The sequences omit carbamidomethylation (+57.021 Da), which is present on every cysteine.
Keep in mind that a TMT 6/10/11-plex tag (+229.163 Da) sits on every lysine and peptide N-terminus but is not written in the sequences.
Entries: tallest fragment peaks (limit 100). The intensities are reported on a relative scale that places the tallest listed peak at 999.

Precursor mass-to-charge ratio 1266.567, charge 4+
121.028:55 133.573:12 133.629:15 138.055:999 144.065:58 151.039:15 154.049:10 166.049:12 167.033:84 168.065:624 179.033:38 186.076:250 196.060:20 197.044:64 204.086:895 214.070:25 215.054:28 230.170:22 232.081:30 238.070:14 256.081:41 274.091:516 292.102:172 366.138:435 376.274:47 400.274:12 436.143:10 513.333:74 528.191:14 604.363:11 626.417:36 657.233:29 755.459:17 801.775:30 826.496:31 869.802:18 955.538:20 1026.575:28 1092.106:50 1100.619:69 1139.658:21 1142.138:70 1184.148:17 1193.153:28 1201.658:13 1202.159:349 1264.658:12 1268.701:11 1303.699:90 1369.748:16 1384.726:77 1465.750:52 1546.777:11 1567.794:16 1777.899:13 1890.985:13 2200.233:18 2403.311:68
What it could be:
- GLGFN(+2861.00)LTELAEAEIHK selected as M+2 (very likely)
Modifications: an N-glycan of composition HexNAc5Hex6NeuAc3 on N5
Elemental formula: C203[13C]8H340N30[15N]2O108
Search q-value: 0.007
Peak labels: oxonium HexNAc fragment = 138.055, oxonium HexNAc fragment = 144.065, oxonium HexNAc-2H2O = 168.065, oxonium HexNAc-H2O = 186.076, oxonium HexNAc = 204.086, cleaved tag = 230.170, oxonium NeuAc-H2O = 274.091, oxonium NeuAc = 292.102, oxonium HexHexNAc = 366.138, y1 = 376.274, b2 = 400.274, y2 = 513.333, oxonium Hex2HexNAc = 528.191, b4 = 604.363, y3 = 626.417, oxonium HexHexNAcNeuAc = 657.233, y4 = 755.459, Y1+++ = 801.775, y5 = 826.496, y6 = 955.538, y7 = 1026.575, Y0++ = 1100.619, y8 = 1139.658, Y1++ = 1202.159, y9 = 1268.701, Y2++ = 1303.699, y10 = 1369.748, Y3++ = 1384.726, Y4++ = 1465.750, Y5++ = 1546.777, Y0 = 2200.233, Y1 = 2403.311

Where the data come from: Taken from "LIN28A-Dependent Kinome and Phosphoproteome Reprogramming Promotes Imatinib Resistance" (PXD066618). Sample organism: Homo sapiens. Proteolysis: trypsin. These are HCD spectra acquired on Q Exactive Plus.